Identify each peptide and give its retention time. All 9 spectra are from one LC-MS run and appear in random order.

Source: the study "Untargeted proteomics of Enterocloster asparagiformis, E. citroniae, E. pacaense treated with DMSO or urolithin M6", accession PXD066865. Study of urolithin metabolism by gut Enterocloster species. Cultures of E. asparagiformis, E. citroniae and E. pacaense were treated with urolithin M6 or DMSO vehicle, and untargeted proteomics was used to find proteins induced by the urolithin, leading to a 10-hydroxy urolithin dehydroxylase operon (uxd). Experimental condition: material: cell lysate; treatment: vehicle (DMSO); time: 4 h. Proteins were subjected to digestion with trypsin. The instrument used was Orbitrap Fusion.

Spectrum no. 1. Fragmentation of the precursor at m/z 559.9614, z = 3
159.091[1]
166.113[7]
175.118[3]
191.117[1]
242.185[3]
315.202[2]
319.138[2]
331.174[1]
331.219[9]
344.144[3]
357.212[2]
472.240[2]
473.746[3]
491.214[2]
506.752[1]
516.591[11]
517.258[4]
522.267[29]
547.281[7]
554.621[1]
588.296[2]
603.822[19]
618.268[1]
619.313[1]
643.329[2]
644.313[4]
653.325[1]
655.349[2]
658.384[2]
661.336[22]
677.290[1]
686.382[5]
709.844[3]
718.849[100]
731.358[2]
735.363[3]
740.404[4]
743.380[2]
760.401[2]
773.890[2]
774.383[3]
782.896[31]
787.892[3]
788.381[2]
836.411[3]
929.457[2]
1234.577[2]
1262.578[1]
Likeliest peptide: IKDDLFWVGGTDRR - 99%
What each peak is:
159.091[1] "immonium W"
166.113[7] "y2^2+"
175.118[3] "y1"
191.117[1] "?"
242.185[3] "b2"
315.202[2] "?"
319.138[2] "?"
331.174[1] "y6^2+"
331.219[9] "y2"
344.144[3] "DDL internal"
357.212[2] "b3"
472.240[2] "b4"
473.746[3] "y8^2+"
491.214[2] "DDLF internal"
506.752[1] "?"
516.591[11] "?"
517.258[4] "?"
522.267[29] "y13^3+"
547.281[7] "y9^2+"
554.621[1] "?"
588.296[2] "?"
603.822[19] "y10^2+"
618.268[1] "?"
619.313[1] "?"
643.329[2] "y6-18"
644.313[4] "y6-17"
653.325[1] "?"
655.349[2] "?"
658.384[2] "?"
661.336[22] "y6"
677.290[1] "?"
686.382[5] "?"
709.844[3] "y12-18^2+"
718.849[100] "y12^2+"
731.358[2] "?"
735.363[3] "?"
740.404[4] "?"
743.380[2] "y7-17"
760.401[2] "y7"
773.890[2] "y13-18^2+"
774.383[3] "y13-17^2+"
782.896[31] "y13^2+"
787.892[3] "?"
788.381[2] "?"
836.411[3] "?"
929.457[2] "y8-17"
1234.577[2] "?"
1262.578[1] "?"
Elution time: 86.6 minutes

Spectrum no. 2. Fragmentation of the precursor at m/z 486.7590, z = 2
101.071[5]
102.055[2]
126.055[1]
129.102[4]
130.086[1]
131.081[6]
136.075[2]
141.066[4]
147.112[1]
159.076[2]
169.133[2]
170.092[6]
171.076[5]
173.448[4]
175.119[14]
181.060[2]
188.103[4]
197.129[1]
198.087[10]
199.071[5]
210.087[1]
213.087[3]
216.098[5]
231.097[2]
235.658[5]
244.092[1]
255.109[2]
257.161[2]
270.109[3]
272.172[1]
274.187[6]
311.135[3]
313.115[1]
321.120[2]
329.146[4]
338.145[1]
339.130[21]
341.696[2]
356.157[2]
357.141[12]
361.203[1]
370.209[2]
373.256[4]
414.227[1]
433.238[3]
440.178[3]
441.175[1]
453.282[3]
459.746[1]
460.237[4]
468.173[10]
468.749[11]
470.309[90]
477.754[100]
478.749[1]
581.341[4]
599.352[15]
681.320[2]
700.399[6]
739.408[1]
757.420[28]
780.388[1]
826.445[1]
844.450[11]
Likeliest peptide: QSGTEPVVR - 99%
What each peak is:
101.071[5] "a1"
102.055[2] "immonium E"
126.055[1] "?"
129.102[4] "?"
130.086[1] "?"
131.081[6] "GT-28 internal"
136.075[2] "?"
141.066[4] "GT-18 internal"
147.112[1] "?"
159.076[2] "GT internal"
169.133[2] "PV-28 internal"
170.092[6] "?"
171.076[5] "?"
173.448[4] "?"
175.119[14] "y1"
181.060[2] "?"
188.103[4] "a2"
197.129[1] "PV internal"
198.087[10] "b2-18"
199.071[5] "b2-17"
210.087[1] "?"
213.087[3] "TE-18 internal"
216.098[5] "b2"
231.097[2] "TE internal"
235.658[5] "y4^2+"
244.092[1] "?"
255.109[2] "b3-18"
257.161[2] "y2-17"
270.109[3] "?"
272.172[1] "?"
274.187[6] "y2"
311.135[3] "?"
313.115[1] "?"
321.120[2] "?"
329.146[4] "?"
338.145[1] "?"
339.130[21] "?"
341.696[2] "y6-18^2+"
356.157[2] "b4-18"
357.141[12] "b4-17"
361.203[1] "?"
370.209[2] "y7-18^2+"
373.256[4] "y3"
414.227[1] "?"
433.238[3] "?"
440.178[3] "?"
441.175[1] "?"
453.282[3] "y4-17"
459.746[1] "?"
460.237[4] "?"
468.173[10] "?"
468.749[11] "?"
470.309[90] "y4"
477.754[100] "precursor-18^2+"
478.749[1] "?"
581.341[4] "y5-18"
599.352[15] "y5"
681.320[2] "b7-18"
700.399[6] "y6"
739.408[1] "y7-18"
757.420[28] "y7"
780.388[1] "b8-18"
826.445[1] "y8-18"
844.450[11] "y8"
Elution time: 34.6 minutes

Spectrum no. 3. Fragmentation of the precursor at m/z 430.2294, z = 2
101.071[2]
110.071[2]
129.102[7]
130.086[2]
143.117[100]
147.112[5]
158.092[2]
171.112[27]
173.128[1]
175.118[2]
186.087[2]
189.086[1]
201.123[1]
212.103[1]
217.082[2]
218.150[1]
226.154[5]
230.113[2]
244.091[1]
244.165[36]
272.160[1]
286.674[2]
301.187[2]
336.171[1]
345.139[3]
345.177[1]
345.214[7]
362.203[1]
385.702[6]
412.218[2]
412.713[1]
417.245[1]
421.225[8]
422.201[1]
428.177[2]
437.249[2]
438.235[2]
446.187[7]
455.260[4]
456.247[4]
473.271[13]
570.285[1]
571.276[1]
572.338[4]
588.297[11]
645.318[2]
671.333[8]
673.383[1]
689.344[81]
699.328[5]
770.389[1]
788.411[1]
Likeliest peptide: AVTDQTPK - 99%
What each peak is:
101.071[2] "immonium Q"
110.071[2] "?"
129.102[7] "y1-18"
130.086[2] "y1-17"
143.117[100] "a2"
147.112[5] "y1"
158.092[2] "?"
171.112[27] "b2"
173.128[1] "VT-28 internal"
175.118[2] "?"
186.087[2] "?"
189.086[1] "TD-28 internal"
201.123[1] "VT internal"
212.103[1] "QT-18 internal"
217.082[2] "TD internal"
218.150[1] "?"
226.154[5] "y2-18"
230.113[2] "QT internal"
244.091[1] "DQ internal"
244.165[36] "y2"
272.160[1] "b3"
286.674[2] "?"
301.187[2] "?"
336.171[1] "y6-18^2+"
345.139[3] "TDQ internal"
345.177[1] "y6^2+"
345.214[7] "y3"
362.203[1] "?"
385.702[6] "y7-18^2+"
412.218[2] "?"
412.713[1] "?"
417.245[1] "?"
421.225[8] "precursor-18^2+"
422.201[1] "?"
428.177[2] "?"
437.249[2] "?"
438.235[2] "?"
446.187[7] "TDQT internal"
455.260[4] "y4-18"
456.247[4] "y4-17"
473.271[13] "y4"
570.285[1] "y5-18"
571.276[1] "y5-17"
572.338[4] "?"
588.297[11] "y5"
645.318[2] "?"
671.333[8] "y6-18"
673.383[1] "?"
689.344[81] "y6"
699.328[5] "?"
770.389[1] "?"
788.411[1] "y7"
Elution time: 28.1 minutes

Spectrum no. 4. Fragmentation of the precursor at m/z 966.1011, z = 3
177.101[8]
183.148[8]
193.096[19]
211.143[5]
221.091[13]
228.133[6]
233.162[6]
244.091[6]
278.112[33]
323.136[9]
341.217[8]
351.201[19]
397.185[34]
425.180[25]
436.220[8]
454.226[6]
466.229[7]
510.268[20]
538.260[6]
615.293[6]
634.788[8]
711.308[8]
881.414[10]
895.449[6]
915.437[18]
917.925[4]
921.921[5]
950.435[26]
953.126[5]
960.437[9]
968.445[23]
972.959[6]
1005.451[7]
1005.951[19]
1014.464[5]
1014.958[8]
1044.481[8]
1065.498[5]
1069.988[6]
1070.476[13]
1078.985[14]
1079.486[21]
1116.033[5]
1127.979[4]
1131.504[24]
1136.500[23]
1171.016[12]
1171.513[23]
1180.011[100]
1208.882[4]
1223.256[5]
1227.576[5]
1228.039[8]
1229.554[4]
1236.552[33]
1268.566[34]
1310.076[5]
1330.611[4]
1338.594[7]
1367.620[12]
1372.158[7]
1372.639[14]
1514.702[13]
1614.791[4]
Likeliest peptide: GYGFISDEQGNDVFVHYSGLNMDGFK - 99%
What each peak is:
177.101[8] "?"
183.148[8] "?"
193.096[19] "a2"
211.143[5] "?"
221.091[13] "b2"
228.133[6] "LN internal"
233.162[6] "?"
244.091[6] "?"
278.112[33] "b3"
323.136[9] "?"
341.217[8] "?"
351.201[19] "y3"
397.185[34] "a4"
425.180[25] "b4"
436.220[8] "?"
454.226[6] "?"
466.229[7] "y4"
510.268[20] "a5"
538.260[6] "b5"
615.293[6] "?"
634.788[8] "y11^2+"
711.308[8] "y6"
881.414[10] "y8"
895.449[6] "?"
915.437[18] "?"
917.925[4] "?"
921.921[5] "y16^2+"
950.435[26] "y17^2+"
953.126[5] "?"
960.437[9] "?"
968.445[23] "y9"
972.959[6] "?"
1005.451[7] "y18-18^2+"
1005.951[19] "y18-17^2+"
1014.464[5] "y18^2+"
1014.958[8] "y18^2+ M+1"
1044.481[8] "?"
1065.498[5] "?"
1069.988[6] "y19-18^2+"
1070.476[13] "y19-17^2+"
1078.985[14] "y19^2+"
1079.486[21] "y19^2+ M+1"
1116.033[5] "?"
1127.979[4] "y20-17^2+"
1131.504[24] "y10"
1136.500[23] "y20^2+"
1171.016[12] "y21-18^2+"
1171.513[23] "y21-18^2+ M+1"
1180.011[100] "y21^2+"
1208.882[4] "?"
1223.256[5] "?"
1227.576[5] "?"
1228.039[8] "y22-17^2+"
1229.554[4] "?"
1236.552[33] "y22^2+"
1268.566[34] "y11"
1310.076[5] "y23^2+"
1330.611[4] "?"
1338.594[7] "y24^2+"
1367.620[12] "y12"
1372.158[7] "?"
1372.639[14] "?"
1514.702[13] "y13"
1614.791[4] "?"
Elution time: 128.6 minutes

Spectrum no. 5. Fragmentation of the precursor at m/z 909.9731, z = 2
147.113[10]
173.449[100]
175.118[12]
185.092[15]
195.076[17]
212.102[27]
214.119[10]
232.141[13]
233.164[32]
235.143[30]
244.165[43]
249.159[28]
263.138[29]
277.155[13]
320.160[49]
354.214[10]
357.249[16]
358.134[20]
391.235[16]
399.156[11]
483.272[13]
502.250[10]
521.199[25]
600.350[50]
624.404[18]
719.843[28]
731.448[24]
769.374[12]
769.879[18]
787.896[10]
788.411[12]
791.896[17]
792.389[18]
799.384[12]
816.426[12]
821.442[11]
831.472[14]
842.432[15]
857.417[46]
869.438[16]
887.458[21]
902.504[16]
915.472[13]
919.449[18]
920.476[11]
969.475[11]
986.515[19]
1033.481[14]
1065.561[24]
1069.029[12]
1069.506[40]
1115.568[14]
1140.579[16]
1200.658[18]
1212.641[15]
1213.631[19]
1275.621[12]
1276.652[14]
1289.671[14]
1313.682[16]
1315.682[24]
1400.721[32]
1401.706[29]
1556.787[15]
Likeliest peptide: VYGVSTFYAQFALQPK - 99%
What each peak is:
147.113[10] "y1"
173.449[100] "?"
175.118[12] "?"
185.092[15] "?"
195.076[17] "?"
212.102[27] "?"
214.119[10] "?"
232.141[13] "?"
233.164[32] "?"
235.143[30] "a2"
244.165[43] "y2"
249.159[28] "?"
263.138[29] "b2"
277.155[13] "?"
320.160[49] "b3"
354.214[10] "y3-18"
357.249[16] "?"
358.134[20] "?"
391.235[16] "?"
399.156[11] "?"
483.272[13] "?"
502.250[10] "?"
521.199[25] "?"
600.350[50] "?"
624.404[18] "?"
719.843[28] "?"
731.448[24] "?"
769.374[12] "?"
769.879[18] "?"
787.896[10] "?"
788.411[12] "?"
791.896[17] "?"
792.389[18] "?"
799.384[12] "?"
816.426[12] "?"
821.442[11] "?"
831.472[14] "y7"
842.432[15] "?"
857.417[46] "?"
869.438[16] "?"
887.458[21] "?"
902.504[16] "y8"
915.472[13] "?"
919.449[18] "?"
920.476[11] "?"
969.475[11] "?"
986.515[19] "?"
1033.481[14] "?"
1065.561[24] "y9"
1069.029[12] "?"
1069.506[40] "?"
1115.568[14] "?"
1140.579[16] "?"
1200.658[18] "?"
1212.641[15] "y10"
1213.631[19] "?"
1275.621[12] "?"
1276.652[14] "?"
1289.671[14] "?"
1313.682[16] "y11"
1315.682[24] "?"
1400.721[32] "y12"
1401.706[29] "?"
1556.787[15] "y14"
Elution time: 127.1 minutes

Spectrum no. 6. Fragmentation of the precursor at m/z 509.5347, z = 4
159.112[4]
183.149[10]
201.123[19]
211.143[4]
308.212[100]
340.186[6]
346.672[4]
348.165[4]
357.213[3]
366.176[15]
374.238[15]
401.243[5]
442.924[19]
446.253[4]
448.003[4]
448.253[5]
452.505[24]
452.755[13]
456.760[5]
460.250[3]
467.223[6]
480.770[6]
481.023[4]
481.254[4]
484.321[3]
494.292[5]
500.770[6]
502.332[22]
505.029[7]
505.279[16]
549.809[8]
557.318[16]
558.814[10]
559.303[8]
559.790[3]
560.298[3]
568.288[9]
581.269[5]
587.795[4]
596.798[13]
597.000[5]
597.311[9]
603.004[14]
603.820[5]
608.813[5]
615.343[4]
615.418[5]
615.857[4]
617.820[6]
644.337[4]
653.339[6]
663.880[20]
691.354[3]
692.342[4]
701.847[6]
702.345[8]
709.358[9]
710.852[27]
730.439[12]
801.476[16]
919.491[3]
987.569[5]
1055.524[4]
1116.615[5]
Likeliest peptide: DLHTNKPIESVADLKNLK - 90%; alternatively DLHTNKPIESVADLKNIK - 10%
Leucine and isoleucine cannot be told apart here.
What each peak is for the first candidate:
159.112[4] "?"
183.149[10] "PI-28 internal"
201.123[19] "a2"
211.143[4] "PI internal"
308.212[100] "y5^2+"
340.186[6] "PIE internal"
346.672[4] "b6-17^2+"
348.165[4] "b3-18"
357.213[3] "y3-17"
366.176[15] "b3"
374.238[15] "y3"
401.243[5] "y7^2+"
442.924[19] "y12^3+"
446.253[4] "?"
448.003[4] "?"
448.253[5] "?"
452.505[24] "y16^4+"
452.755[13] "y16^4+ M+1"
456.760[5] "?"
460.250[3] "b8^2+"
467.223[6] "b4"
480.770[6] "?"
481.023[4] "?"
481.254[4] "?"
484.321[3] "y4-18"
494.292[5] "y9^2+"
500.770[6] "?"
502.332[22] "y4"
505.029[7] "precursor-18^4+"
505.279[16] "precursor-17^4+"
549.809[8] "y10-18^2+"
557.318[16] "y15^3+"
558.814[10] "y10^2+"
559.303[8] "?"
559.790[3] "?"
560.298[3] "?"
568.288[9] "b10^2+"
581.269[5] "b5"
587.795[4] "?"
596.798[13] "?"
597.000[5] "?"
597.311[9] "?"
603.004[14] "y16^3+"
603.820[5] "?"
608.813[5] "b11-18^2+"
615.343[4] "?"
615.418[5] "y5"
615.857[4] "?"
617.820[6] "b11^2+"
644.337[4] "b12-18^2+"
653.339[6] "b12^2+"
663.880[20] "y12^2+"
691.354[3] "b6-18"
692.342[4] "?"
701.847[6] "b13-18^2+"
702.345[8] "b13-17^2+"
709.358[9] "b6"
710.852[27] "b13^2+"
730.439[12] "y6"
801.476[16] "y7"
919.491[3] "b8"
987.569[5] "y9"
1055.524[4] "?"
1116.615[5] "y10"
Elution time: 78.1 minutes

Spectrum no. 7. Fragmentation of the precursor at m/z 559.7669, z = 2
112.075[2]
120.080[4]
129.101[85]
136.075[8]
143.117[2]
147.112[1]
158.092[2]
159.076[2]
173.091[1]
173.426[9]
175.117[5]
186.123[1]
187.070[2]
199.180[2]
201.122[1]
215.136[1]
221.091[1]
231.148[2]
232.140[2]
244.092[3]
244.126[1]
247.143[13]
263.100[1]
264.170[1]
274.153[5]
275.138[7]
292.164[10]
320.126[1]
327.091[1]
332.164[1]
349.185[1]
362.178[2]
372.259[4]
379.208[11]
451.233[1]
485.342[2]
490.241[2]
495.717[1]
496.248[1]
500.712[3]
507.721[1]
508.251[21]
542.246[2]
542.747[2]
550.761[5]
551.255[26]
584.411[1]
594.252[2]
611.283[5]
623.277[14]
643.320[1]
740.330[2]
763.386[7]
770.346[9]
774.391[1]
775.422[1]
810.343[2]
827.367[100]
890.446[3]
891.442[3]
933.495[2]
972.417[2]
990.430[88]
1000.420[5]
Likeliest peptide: KYGFDEFGR - 99%
What each peak is:
112.075[2] "?"
120.080[4] "immonium F"
129.101[85] "?"
136.075[8] "immonium Y"
143.117[2] "?"
147.112[1] "?"
158.092[2] "y1-17"
159.076[2] "?"
173.091[1] "?"
173.426[9] "?"
175.117[5] "y1"
186.123[1] "?"
187.070[2] "?"
199.180[2] "?"
201.122[1] "?"
215.136[1] "?"
221.091[1] "YG internal"
231.148[2] "?"
232.140[2] "y2"
244.092[3] "?"
244.126[1] "?"
247.143[13] "?"
263.100[1] "FD internal"
264.170[1] "a2"
274.153[5] "b2-18"
275.138[7] "b2-17"
292.164[10] "b2"
320.126[1] "GFD internal"
327.091[1] "?"
332.164[1] "b3-17"
349.185[1] "b3"
362.178[2] "y3-17"
372.259[4] "?"
379.208[11] "y3"
451.233[1] "?"
485.342[2] "?"
490.241[2] "y4-18"
495.717[1] "y8^2+"
496.248[1] "b4"
500.712[3] "?"
507.721[1] "?"
508.251[21] "y4"
542.246[2] "?"
542.747[2] "?"
550.761[5] "precursor-18^2+"
551.255[26] "precursor-17^2+"
584.411[1] "?"
594.252[2] "b5-17"
611.283[5] "b5"
623.277[14] "y5"
643.320[1] "?"
740.330[2] "b6"
763.386[7] "?"
770.346[9] "y6"
774.391[1] "?"
775.422[1] "?"
810.343[2] "y7-17"
827.367[100] "y7"
890.446[3] "?"
891.442[3] "?"
933.495[2] "?"
972.417[2] "y8-18"
990.430[88] "y8"
1000.420[5] "?"
Elution time: 73.3 minutes

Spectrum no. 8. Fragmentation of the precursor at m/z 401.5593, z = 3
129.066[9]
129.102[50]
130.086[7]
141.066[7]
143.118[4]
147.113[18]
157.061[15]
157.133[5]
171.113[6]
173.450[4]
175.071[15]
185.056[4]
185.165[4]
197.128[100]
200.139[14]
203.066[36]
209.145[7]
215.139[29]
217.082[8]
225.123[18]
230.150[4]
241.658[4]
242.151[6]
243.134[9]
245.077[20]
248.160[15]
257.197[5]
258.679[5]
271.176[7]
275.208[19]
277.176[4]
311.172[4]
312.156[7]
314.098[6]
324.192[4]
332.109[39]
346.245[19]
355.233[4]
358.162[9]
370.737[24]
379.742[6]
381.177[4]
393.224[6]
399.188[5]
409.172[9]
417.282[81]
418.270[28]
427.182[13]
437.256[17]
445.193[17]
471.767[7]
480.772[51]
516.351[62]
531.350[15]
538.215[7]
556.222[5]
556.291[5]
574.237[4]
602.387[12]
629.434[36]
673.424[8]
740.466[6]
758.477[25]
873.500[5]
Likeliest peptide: ELSDELVAAKK - 99%
What each peak is:
129.066[9] "?"
129.102[50] "y1-18"
130.086[7] "y1-17"
141.066[7] "?"
143.118[4] "VA-28 internal"
147.113[18] "y1"
157.061[15] "?"
157.133[5] "?"
171.113[6] "VA internal"
173.450[4] "?"
175.071[15] "SD-28 internal"
185.056[4] "SD-18 internal"
185.165[4] "?"
197.128[100] "?"
200.139[14] "AK internal"
203.066[36] "SD internal"
209.145[7] "y4^2+"
215.139[29] "a2"
217.082[8] "DE-28 internal"
225.123[18] "b2-18"
230.150[4] "?"
241.658[4] "?"
242.151[6] "VAA internal"
243.134[9] "b2"
245.077[20] "DE internal"
248.160[15] "?"
257.197[5] "y2-18"
258.679[5] "y5^2+"
271.176[7] "AAK internal"
275.208[19] "y2"
277.176[4] "?"
311.172[4] "?"
312.156[7] "b3-18"
314.098[6] "SDE-18 internal"
324.192[4] "?"
332.109[39] "SDE internal"
346.245[19] "y3"
355.233[4] "LVAA internal"
358.162[9] "DEL internal"
370.737[24] "y7-18^2+"
379.742[6] "y7^2+"
381.177[4] "?"
393.224[6] "?"
399.188[5] "?"
409.172[9] "?"
417.282[81] "y4"
418.270[28] "?"
427.182[13] "b4-18"
437.256[17] "y8^2+"
445.193[17] "b4"
471.767[7] "y9-18^2+"
480.772[51] "y9^2+"
516.351[62] "y5"
531.350[15] "?"
538.215[7] "?"
556.222[5] "b5-18"
556.291[5] "?"
574.237[4] "b5"
602.387[12] "?"
629.434[36] "y6"
673.424[8] "?"
740.466[6] "y7-18"
758.477[25] "y7"
873.500[5] "y8"
Elution time: 59.0 minutes

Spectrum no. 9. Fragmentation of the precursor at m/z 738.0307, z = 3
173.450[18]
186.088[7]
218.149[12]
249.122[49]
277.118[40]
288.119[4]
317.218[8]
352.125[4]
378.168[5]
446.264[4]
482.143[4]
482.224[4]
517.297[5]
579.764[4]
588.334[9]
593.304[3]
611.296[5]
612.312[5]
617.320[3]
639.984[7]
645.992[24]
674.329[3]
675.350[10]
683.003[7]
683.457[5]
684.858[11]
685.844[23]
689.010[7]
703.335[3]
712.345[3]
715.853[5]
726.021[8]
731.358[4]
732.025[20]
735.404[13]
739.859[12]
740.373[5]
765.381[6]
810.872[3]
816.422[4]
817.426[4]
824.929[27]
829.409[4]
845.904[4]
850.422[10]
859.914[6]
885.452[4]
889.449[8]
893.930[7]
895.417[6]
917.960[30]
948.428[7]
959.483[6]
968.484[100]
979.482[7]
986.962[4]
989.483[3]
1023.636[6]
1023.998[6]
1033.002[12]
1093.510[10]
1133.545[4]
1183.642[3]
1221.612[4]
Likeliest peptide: FETGEGLEKKNEDFAAEVAK - 99%
What each peak is:
173.450[18] "?"
186.088[7] "?"
218.149[12] "y2"
249.122[49] "a2"
277.118[40] "b2"
288.119[4] "ETG internal"
317.218[8] "y3"
352.125[4] "?"
378.168[5] "b3"
446.264[4] "y4"
482.143[4] "?"
482.224[4] "?"
517.297[5] "y5"
579.764[4] "?"
588.334[9] "y6"
593.304[3] "?"
611.296[5] "?"
612.312[5] "y17^3+"
617.320[3] "b11^2+"
639.984[7] "?"
645.992[24] "y18^3+"
674.329[3] "?"
675.350[10] "y12^2+"
683.003[7] "?"
683.457[5] "?"
684.858[11] "?"
685.844[23] "?"
689.010[7] "y19^3+"
703.335[3] "?"
712.345[3] "?"
715.853[5] "?"
726.021[8] "?"
731.358[4] "y13-17^2+"
732.025[20] "precursor-18^3+"
735.404[13] "y7"
739.859[12] "?"
740.373[5] "?"
765.381[6] "?"
810.872[3] "?"
816.422[4] "y15-17^2+"
817.426[4] "?"
824.929[27] "y15^2+"
829.409[4] "?"
845.904[4] "?"
850.422[10] "y8"
859.914[6] "?"
885.452[4] "?"
889.449[8] "y16^2+"
893.930[7] "?"
895.417[6] "?"
917.960[30] "y17^2+"
948.428[7] "b17^2+"
959.483[6] "y18-18^2+"
968.484[100] "y18^2+"
979.482[7] "y9"
986.962[4] "?"
989.483[3] "?"
1023.636[6] "?"
1023.998[6] "y19-18^2+"
1033.002[12] "y19^2+"
1093.510[10] "y10"
1133.545[4] "?"
1183.642[3] "?"
1221.612[4] "y11"
Elution time: 76.4 minutes